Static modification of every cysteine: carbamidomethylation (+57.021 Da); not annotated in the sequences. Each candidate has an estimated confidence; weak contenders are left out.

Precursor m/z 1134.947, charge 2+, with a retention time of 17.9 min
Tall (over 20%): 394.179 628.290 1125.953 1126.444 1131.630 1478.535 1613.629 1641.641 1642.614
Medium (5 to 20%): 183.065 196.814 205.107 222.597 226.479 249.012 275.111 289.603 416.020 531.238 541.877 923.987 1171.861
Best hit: ERDCEAQCYEHYPHSCK, very likely
Molecular formula: C92H133N29O33S3
Order not shown by the fragments: E1-H11, S15-K17
Annotated peaks:
394.179	y3
531.238	y4
628.290	y5
1125.953	p-H2O^2
1126.444	p-NH3^2
1478.535	b11

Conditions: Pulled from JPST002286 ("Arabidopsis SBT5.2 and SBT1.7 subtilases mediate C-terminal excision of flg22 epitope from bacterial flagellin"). The sample: organism: Arabidopsis thaliana; strain: Columbia; material: submerged culture medium; genotype: wild type; medium: B5 liquid medium with 1% sucrose; extract: Lys-C/trypsin digest. The protease here was trypsin. For these measurements the instrument was Q Exactive and fragmentation was done by HCD.